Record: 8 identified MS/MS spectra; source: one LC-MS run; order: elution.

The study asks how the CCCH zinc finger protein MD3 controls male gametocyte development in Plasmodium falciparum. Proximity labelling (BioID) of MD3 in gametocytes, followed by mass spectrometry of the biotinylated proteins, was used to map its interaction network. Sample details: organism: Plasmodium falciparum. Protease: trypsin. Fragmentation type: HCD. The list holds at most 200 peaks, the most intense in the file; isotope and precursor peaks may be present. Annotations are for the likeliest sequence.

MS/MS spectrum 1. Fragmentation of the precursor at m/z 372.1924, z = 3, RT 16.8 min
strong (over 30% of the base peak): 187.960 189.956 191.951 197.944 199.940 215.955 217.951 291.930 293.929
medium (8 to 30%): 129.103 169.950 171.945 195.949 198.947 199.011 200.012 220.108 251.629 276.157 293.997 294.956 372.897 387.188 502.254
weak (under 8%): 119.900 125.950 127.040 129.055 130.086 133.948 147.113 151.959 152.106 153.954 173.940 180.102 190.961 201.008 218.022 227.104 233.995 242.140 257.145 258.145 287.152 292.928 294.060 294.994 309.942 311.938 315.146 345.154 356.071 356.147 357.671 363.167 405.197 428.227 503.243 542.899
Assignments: 129.103 (y1-H2O) | 130.086 (y1-NH3) | 147.113 (y1) | 251.629 (y4++) | 258.145 (y2-H2O) | 276.157 (y2) | 287.152 (y5++) | 387.188 (y3-H2O) | 405.197 (y3) | 502.254 (y4)
ID: LDAEIAPEEK 0.90
Mods: none

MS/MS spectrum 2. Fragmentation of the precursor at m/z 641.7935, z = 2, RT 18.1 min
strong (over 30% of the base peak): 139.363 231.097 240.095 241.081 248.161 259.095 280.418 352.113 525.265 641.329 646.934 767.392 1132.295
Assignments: 231.097 (a2) | 241.081 (b2-H2O) | 248.161 (y2) | 259.095 (b2) | 525.265 (y4) | 767.392 (y6)
ID: EEEQEIYNTK 0.90
Mods: none

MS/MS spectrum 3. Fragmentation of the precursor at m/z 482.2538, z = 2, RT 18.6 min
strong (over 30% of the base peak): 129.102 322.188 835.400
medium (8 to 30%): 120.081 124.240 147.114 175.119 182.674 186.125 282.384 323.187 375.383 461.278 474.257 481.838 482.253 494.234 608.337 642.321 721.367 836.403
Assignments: 120.081 (immonium F) | 175.119 (y1) | 322.188 (y2) | 482.253 (p++) | 494.234 (y4) | 642.321 (b6) | 721.367 (y6) | 835.400 (y7) | 836.403 (y7 13C)
ID: KNNLGDFR 0.99
Mods: none

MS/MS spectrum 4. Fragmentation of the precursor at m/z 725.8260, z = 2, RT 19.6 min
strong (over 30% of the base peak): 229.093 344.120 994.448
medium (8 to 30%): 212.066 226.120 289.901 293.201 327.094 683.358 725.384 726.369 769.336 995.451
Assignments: 212.066 (b2-NH3) | 226.120 (internal PQ) | 229.093 (b2) | 327.094 (b3-NH3) | 344.120 (b3) | 769.336 (y6) | 994.448 (y8) | 995.451 (y8 13C)
ID: NNDLPQYEESNK 0.90
Mods: none

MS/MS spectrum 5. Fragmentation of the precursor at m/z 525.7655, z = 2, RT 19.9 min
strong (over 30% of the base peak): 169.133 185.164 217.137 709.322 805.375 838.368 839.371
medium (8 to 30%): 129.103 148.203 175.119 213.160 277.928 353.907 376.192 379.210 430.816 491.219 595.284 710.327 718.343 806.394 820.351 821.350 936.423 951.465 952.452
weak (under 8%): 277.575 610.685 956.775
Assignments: 175.119 (y1) | 185.164 (a2) | 213.160 (b2) | 379.210 (y3) | 491.219 (y4-NH3) | 595.284 (y5) | 709.322 (y6) | 710.327 (y6 13C) | 820.351 (y7-H2O) | 821.350 (y7-NH3) | 838.368 (y7) | 839.371 (y7 13C) | 951.465 (y8)
ID: VIENSEGFR 0.99
Mods: none

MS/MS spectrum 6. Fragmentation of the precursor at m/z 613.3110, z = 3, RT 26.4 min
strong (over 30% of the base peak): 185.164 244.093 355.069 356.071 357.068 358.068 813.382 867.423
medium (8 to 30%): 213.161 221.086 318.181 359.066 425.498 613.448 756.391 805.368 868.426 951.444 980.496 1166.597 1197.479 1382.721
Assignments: 185.164 (a2) | 213.161 (b2) | 318.181 (y3) | 813.382 (y14++) | 867.423 (y7) | 868.426 (y7 13C) | 980.496 (y8) | 1166.597 (y10)
ID: LVNESESVIKEYENGK 0.90
Mods: none

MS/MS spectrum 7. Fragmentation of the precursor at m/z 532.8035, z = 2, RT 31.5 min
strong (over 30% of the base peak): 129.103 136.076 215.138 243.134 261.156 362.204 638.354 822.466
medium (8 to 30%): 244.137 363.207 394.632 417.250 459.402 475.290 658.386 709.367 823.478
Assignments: 129.103 (y1-H2O) | 136.076 (immonium Y) | 215.138 (a2) | 243.134 (b2) | 244.137 (b2 13C) | 261.156 (y2) | 362.204 (y3) | 363.207 (y3 13C) | 475.290 (y4) | 638.354 (y5) | 822.466 (y7)
ID: IELAYLTNK 0.99
Mods: none

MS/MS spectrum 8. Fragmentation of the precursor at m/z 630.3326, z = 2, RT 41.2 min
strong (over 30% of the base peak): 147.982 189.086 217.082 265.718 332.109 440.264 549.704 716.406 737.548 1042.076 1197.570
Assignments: 189.086 (a2) | 217.082 (b2) | 332.109 (b3) | 716.406 (y6)
ID: SEDVLPLDMLK 0.90
Mods: none